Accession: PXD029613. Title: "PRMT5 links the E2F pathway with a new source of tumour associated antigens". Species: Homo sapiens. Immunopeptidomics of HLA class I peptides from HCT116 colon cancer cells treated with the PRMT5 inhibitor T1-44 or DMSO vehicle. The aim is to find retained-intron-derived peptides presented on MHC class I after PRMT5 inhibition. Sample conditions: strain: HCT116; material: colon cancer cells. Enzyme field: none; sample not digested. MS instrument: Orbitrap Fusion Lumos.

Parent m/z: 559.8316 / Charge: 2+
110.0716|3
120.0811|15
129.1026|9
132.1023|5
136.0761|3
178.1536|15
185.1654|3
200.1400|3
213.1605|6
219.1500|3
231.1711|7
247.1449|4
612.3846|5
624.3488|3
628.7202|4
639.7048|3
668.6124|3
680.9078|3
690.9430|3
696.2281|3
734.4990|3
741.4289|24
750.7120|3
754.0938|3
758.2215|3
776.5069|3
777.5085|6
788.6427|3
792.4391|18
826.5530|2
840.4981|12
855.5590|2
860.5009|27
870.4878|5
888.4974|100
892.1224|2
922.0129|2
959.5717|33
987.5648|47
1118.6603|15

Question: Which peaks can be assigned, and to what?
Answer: {"132.1023": "y1 +L", "231.1711": "y2 +V", "612.3846": "b5", "741.4289": "b6 +E", "888.4974": "b7 +F", "987.5648": "b8 +V", "213.1605": "y2-H2O", "870.4878": "b7-H2O", "860.5009": "a7", "959.5717": "a8", "1118.6603": "p", "219.1500": "internal FV-CO", "247.1449": "internal FV", "120.0811": "imm F"}

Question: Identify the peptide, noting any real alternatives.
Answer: KRLDVEFVL
How sure: 98%
Other contenders: none

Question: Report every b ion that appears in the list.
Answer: b5, b6, b7 and b8.

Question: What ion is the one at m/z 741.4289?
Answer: For m/z 741.4289, the assignment is b6: the first 6 residues (KRLDVE), charge 1+.

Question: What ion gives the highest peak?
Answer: m/z 888.4974, ion b7, the first 7 residues (KRLDVEF), charge 1+.

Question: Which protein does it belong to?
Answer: Cytochrome b5 reductase 4 (CYB5R4, Q7L1T6), residues 448 to 456.